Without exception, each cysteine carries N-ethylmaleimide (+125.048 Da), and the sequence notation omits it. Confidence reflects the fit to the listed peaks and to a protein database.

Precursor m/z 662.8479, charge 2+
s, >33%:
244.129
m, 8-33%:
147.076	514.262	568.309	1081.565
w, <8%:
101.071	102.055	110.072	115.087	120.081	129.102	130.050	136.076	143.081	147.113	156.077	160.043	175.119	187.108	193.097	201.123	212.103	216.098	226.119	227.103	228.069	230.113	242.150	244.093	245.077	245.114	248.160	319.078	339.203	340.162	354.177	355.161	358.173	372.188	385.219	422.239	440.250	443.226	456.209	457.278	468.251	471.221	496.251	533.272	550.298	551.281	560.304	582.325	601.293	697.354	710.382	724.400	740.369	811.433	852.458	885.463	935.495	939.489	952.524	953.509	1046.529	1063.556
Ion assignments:
101.071  imm(Q)
102.055  imm(E)
115.087  a2
130.050  y1-NH3
143.081  b2
147.076  y1
212.103  internal-QT-H2O
226.119  y2-H2O
227.103  y2-NH3
230.113  internal-QT
242.150  internal-LQ
244.129  y2
339.203  internal-PLQ
340.162  internal-QTQ-H2O
354.177  y3-H2O
355.161  y3-NH3
358.173  internal-QTQ
372.188  y3
385.219  b3
440.250  internal-PLQT
443.226  internal-AK(gg)E
456.209  y4-NH3
468.251  b8-H2O++
496.251  b4-H2O
514.262  b4
568.309  internal-PLQTQ
582.325  internal-K(gg)EPL
601.293  y5
697.354  y6-NH3
724.400  b6
811.433  y7
852.458  b7
935.495  b8-H2O
953.509  b8
1063.556  b9-H2O
1081.565  b9
Putative peptide: AAK(gg)EPLQTQPQ, 99%
Modifications: a diglycine remnant of ubiquitin on K3; Chemical formula: C56H93N17O20; Theoretical neutral mass: 1323.6783 Da; Precursor error: +2.2 ppm; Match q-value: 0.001; Protein match: Aminopeptidase-like protein AC3.5 (AC3.5, Q17405); Protein positions: 40-50; Termini: one end was not made by the enzyme; Order taken from the database: P5-L6

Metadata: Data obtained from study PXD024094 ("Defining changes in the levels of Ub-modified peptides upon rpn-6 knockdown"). The sample was taken from Caenorhabditis elegans. Study of how proteasome loss changes ubiquitinated peptides in young adult Caenorhabditis elegans. Day-5 adult worms were fed control vector RNAi or rpn-6 RNAi, and diGly-modified peptides were enriched and quantified label-free. Worms lysed in urea, trypsin digested, diGly (K-ε-GG) antibody enrichment of Ub-peptides, C18 StageTip cleanup, label-free LC-MS/MS on Q Exactive Plus. Conditions of this sample: material: whole worms; genotype: wild type; time: day 5 of adulthood; extract: diGly (K-ε-GG) peptide enrichment; treatment: vector RNAi (control). Digested with trypsin. Tandem mass spectra were obtained by HCD.